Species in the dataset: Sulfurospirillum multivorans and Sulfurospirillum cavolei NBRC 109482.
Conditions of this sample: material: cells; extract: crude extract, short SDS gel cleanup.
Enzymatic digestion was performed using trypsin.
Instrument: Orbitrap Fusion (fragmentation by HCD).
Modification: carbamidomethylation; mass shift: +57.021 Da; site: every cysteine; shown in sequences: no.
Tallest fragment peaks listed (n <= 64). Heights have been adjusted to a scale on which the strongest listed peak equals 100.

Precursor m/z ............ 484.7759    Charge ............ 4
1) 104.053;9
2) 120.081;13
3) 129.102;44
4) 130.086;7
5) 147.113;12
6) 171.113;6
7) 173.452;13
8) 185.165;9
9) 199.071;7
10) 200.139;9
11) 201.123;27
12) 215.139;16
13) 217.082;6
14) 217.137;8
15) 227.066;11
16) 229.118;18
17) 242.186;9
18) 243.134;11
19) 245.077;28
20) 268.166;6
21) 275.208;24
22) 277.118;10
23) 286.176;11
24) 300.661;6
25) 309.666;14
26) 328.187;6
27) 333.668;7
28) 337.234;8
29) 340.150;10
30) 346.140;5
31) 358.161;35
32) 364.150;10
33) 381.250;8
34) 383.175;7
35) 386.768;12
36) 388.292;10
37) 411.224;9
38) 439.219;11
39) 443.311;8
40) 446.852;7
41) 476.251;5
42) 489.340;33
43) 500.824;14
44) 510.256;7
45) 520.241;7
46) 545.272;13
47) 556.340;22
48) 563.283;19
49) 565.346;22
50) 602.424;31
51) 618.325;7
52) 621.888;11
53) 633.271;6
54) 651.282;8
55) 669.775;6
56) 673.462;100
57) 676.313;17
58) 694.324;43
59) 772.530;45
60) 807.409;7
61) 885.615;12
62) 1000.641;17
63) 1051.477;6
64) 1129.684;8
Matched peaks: 104.053 immonium M | 120.081 immonium F | 129.102 y1-H2O | 130.086 y1-NH3 | 147.113 y1 | 171.113 int. VA | 199.071 int. ES-H2O | 200.139 b2 | 201.123 int. DL-CO | 215.139 int. LT | 217.082 int. ES | 227.066 int. ED-H2O | 229.118 int. DL | 242.186 int. IK | 243.134 int. IE | 245.077 int. ED | 268.166 int. ALT-H2O | 275.208 y2 | 277.118 int. FE | 286.176 int. ALT | 328.187 int. DLV | 337.234 y6^2+ | 340.150 int. IED-H2O | 346.140 int. FES-H2O | 358.161 int. IED | 364.150 int. FES | 386.768 y7^2+ | 388.292 y3 | 443.311 y8^2+ | 476.251 b4 | 489.340 y4 | 500.824 y9^2+ | 545.272 b5-H2O | 556.340 y10-H2O^2+ | 563.283 b5 | 565.346 y10^2+ | 602.424 y5 | 621.888 y11^2+ | 673.462 y6 | 676.313 b6-H2O | 694.324 b6 | 772.530 y7 | 807.409 b7 | 885.615 y8 | 1000.641 y9 | 1051.477 b9 | 1129.684 y10
Possible identities:
1. AKFESMIEDLVALTIKK (0.99)
Molecular formula: C88H150N20O26S | Monoisotopic mass: 1935.0751 Da | Matched intensity: 85% | Backbone bonds with an ion: 14 of 16 | Protein match: Chaperone protein DnaK (dnaK, A0AA86AMD5) | Location: 297-313 | Residues the ladder does not order: A1-K2, F3-E4